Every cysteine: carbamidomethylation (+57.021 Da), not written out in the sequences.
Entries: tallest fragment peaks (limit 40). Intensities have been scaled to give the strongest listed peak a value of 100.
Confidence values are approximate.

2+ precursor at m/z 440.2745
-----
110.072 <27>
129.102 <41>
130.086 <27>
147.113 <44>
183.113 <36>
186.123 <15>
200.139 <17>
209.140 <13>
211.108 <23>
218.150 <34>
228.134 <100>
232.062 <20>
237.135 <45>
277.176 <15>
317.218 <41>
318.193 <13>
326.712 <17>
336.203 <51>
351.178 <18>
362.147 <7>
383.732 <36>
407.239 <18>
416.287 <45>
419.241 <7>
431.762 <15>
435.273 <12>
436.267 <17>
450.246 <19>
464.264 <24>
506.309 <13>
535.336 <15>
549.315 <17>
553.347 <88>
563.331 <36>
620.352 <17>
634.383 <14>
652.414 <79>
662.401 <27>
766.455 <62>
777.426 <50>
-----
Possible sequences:
* LNVHVVAK	very high
Mods: none
Precursor mass error: +0.8 ppm
Backbone bonds with an ion: 7 of 7
Organism: Homo sapiens
Order taken from the database: none
Assignments:
-----
110.072 <27> "imm(H)"
129.102 <41> "y1-H2O"
130.086 <27> "y1-NH3"
147.113 <44> "y1"
183.113 <36> "n/a"
186.123 <15> "n/a"
200.139 <17> "a2"
209.140 <13> "internal VH-CO"
211.108 <23> "b2-NH3"
218.150 <34> "y2"
228.134 <100> "b2"
232.062 <20> "n/a"
237.135 <45> "internal VH"
277.176 <15> "y5++"
317.218 <41> "y3"
318.193 <13> "y6-NH3++"
326.712 <17> "y6++"
336.203 <51> "internal VHV"
351.178 <18> "internal NVH"
362.147 <7> "n/a"
383.732 <36> "y7++"
407.239 <18> "internal HVVA"
416.287 <45> "y4"
419.241 <7> "n/a"
431.762 <15> "precursor-NH3++"
435.273 <12> "internal VHVV"
436.267 <17> "a4"
450.246 <19> "internal NVHV"
464.264 <24> "b4"
506.309 <13> "n/a"
535.336 <15> "a5"
549.315 <17> "n/a"
553.347 <88> "y5"
563.331 <36> "b5"
620.352 <17> "n/a"
634.383 <14> "n/a"
652.414 <79> "y6"
662.401 <27> "b6"
766.455 <62> "y7"
777.426 <50> "n/a"
-----

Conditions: The biological material was derived from Homo sapiens. For these spectra the fragmentation method was HCD.